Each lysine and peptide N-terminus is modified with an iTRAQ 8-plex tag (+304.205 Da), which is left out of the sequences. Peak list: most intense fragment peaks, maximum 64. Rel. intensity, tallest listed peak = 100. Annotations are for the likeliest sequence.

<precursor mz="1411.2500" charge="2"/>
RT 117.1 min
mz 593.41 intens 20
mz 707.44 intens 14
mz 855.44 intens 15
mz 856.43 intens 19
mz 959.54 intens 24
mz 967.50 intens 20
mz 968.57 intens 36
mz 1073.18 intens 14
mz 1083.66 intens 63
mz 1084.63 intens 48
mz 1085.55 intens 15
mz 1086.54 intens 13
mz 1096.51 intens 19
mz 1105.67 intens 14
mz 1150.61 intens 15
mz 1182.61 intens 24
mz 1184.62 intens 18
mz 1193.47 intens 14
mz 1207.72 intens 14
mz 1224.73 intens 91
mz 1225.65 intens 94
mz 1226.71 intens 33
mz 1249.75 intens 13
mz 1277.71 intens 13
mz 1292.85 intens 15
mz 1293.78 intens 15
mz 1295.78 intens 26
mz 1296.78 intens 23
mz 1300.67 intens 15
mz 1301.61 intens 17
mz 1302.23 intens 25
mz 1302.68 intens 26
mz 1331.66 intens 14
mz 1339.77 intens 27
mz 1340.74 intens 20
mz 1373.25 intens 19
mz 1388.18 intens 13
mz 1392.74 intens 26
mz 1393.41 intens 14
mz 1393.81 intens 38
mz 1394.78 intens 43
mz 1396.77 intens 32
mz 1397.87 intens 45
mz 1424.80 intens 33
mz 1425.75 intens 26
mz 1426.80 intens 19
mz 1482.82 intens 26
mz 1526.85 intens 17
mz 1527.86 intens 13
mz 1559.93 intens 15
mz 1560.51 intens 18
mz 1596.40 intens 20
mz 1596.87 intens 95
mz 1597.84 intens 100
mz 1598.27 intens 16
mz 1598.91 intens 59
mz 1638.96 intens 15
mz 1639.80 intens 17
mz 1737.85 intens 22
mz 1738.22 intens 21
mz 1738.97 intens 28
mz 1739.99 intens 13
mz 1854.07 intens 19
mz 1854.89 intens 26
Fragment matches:
593.41  y3+
707.44  y4+
967.50  y6+
1225.65  y8+
1340.74  y9+
1397.87  y10+
1526.85  y11+
1639.80  y12+
1738.97  y13+
1854.07  y14+
855.44  b5+
968.57  b6+
1083.66  b7+
1182.61  b8+
1295.78  b9+
1424.80  b10+
1596.87  b12+
1854.89  b14+
1150.61  b18++
1207.72  y8-H2O+
1277.71  b9-H2O+
1084.63  b7+ isotope
1226.71  y8+ isotope
1296.78  b9+ isotope
1425.75  b10+ isotope
1527.86  y11+ isotope
1597.84  b12+ isotope
1739.99  y13+ isotope
Matches:
* LGEHNIDVLEGN(deam)EQ(deam)FINAAK: 90%
Modified residues: deamidation on N12 and deamidation on Q14; Molecular formula: C110[13C]14H197N31[15N]2O41; Theoretical neutral mass: 2820.4755 Da; Intensity explained: 52%; Source protein: Trypsin (P00761); Taxon: Sus scrofa; Order taken from the database: L1-N5, E13-Q14, F15-I16, A19-K20

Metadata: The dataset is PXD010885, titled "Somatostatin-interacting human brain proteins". Sample organism: Homo sapiens. The sample: material: brain frontal lobe extract; clinical group: non-dementia postmortem; extract: streptavidin affinity capture eluate with biotinylated somatostatin peptide baits; mixed baits: SST28, SST14, SST14Δ7–10 control. Digest: trypsin. For these measurements the instrument was Orbitrap Fusion ETD and fragmentation was done by CID. MS2 resolution: low (0.5 m/z tolerance).